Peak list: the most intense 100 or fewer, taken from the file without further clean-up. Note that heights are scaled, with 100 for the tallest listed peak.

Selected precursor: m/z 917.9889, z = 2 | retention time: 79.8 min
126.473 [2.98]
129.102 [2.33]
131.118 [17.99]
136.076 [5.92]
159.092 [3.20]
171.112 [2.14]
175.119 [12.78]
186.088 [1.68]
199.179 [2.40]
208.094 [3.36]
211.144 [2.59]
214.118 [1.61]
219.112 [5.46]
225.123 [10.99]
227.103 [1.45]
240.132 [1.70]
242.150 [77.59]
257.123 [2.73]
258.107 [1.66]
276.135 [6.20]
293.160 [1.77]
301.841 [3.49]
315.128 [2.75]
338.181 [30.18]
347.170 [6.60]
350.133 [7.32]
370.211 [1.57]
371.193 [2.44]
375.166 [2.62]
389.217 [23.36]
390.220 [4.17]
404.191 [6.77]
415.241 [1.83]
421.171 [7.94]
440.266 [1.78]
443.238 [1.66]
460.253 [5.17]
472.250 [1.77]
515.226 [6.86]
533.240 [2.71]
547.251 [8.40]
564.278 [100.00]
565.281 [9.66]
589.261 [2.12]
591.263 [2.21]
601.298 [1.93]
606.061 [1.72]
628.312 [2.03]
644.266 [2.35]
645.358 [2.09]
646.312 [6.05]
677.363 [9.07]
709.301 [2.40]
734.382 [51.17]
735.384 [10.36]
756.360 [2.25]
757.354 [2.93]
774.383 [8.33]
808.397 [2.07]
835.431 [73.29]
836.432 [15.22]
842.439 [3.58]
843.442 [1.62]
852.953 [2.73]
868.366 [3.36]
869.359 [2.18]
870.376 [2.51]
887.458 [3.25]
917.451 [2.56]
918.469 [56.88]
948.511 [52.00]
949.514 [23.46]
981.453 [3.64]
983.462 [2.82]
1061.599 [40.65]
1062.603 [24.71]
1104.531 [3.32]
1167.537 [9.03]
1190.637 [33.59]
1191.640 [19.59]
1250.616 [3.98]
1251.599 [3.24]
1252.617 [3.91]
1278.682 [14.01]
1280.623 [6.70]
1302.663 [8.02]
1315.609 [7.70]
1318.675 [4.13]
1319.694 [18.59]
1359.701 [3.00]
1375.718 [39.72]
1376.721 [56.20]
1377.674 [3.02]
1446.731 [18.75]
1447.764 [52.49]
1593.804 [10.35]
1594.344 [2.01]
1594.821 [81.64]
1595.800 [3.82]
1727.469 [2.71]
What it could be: {"IQFAGQELLTGLPEYR": 0.99}
Mods: none | Calculated monoisotopic mass: 1833.9625 Da | Error: +0.4 ppm | Explained intensity: 67% | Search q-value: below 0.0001 | Protein match: Uncharacterized protein (SMACR_03939, A0A8S9A350) | Organism: Sordaria macrospora | Precursor neutral mass: 1833.963 Da
Peak identities: 136.076 is immonium Y | 171.112 is int. GL | 175.119 is y1 | 186.088 is int. GQ | 211.144 is int. LP | 219.112 is int. FA | 225.123 is b2-NH3 | 227.103 is int. PE | 242.150 is b2 | 257.123 is int. AGQ | 258.107 is int. QE | 276.135 is int. QF | 315.128 is int. GQE | 338.181 is y2 | 347.170 is int. QFA | 371.193 is int. QEL | 389.217 is b3 | 390.220 is b3 13C | 404.191 is int. QFAG | 460.253 is b4 | 547.251 is y4-NH3 | 564.278 is y4 | 565.281 is y4 13C | 628.312 is b6-NH3 | 677.363 is y5 | 734.382 is y6 | 735.384 is y6 13C | 756.360 is b7-H2O | 757.354 is b7-NH3 | 774.383 is b7 | 835.431 is y7 | 836.432 is y7 13C | 887.458 is b8 | 948.511 is y8 | 949.514 is y8 13C | 1061.599 is y9 | 1062.603 is y9 13C | 1190.637 is y10 | 1191.640 is y10 13C | 1318.675 is y11 | 1375.718 is y12 | 1376.721 is y12 13C | 1446.731 is y13 | 1593.804 is y14

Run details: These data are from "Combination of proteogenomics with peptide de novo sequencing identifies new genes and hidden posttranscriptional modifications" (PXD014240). Sample source (organism): Sordaria macrospora. Sample conditions: strain: R19027 (wild type); genotype: wild type; genome: PRJNA391581; material: mycelium; time: 7 days; medium: BMM liquid medium; method: trypsin digestion, pH 8. Protein digestion was performed with trypsin.